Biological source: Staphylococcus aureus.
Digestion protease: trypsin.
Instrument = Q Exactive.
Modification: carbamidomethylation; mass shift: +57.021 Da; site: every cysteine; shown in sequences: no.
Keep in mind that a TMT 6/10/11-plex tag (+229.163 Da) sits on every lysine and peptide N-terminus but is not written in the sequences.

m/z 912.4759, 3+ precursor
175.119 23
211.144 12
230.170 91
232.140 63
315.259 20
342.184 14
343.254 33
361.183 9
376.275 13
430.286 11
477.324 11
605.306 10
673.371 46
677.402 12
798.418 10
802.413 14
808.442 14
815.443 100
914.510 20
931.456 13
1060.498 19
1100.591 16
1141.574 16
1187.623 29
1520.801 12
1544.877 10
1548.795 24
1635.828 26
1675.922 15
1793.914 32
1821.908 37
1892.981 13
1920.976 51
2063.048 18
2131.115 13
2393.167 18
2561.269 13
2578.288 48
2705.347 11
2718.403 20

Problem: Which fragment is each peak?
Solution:
175.119 y1+ +R
232.140 y2+ +G
361.183 y3+ +E
605.306 y5+ +MI
815.443 y7+ +PL
914.510 y8+ +V
1100.591 y9+ +W
1187.623 y10+ +S
1544.877 y11+ +K
1675.922 y12+ +M
2063.048 y15+ +EEE
2393.167 y18+ +SQD
343.254 b1+ +L
430.286 b2+ +S
673.371 b4+ +QD
802.413 b5+ +E
931.456 b6+ +E
1060.498 b7+ +E
1548.795 b9+ +MK
1635.828 b10+ +S
1821.908 b11+ +W
1920.976 b12+ +V
2131.115 b14+ +PL
798.418 y7-NH3+
315.259 a1+
1520.801 a9+
1793.914 a11+
1892.981 a12+
211.144 PL internal
342.184 PLM internal
230.170 whole tag

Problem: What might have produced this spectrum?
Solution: LSQDEEEMKSWVPLMIEGR
Certainty: 99%

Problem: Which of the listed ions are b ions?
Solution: b1, b2, b4, b5, b6, b7, b9, b10, b11, b12 and b14.

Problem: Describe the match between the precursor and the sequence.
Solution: Taking 912.4765 as the calculated m/z, the error equals -0.6 ppm.

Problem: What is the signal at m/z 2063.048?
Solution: What appears at m/z 2063.048 is y15+, namely the last 15 residues (EEEMKSWVPLMIEGR), charge 1+.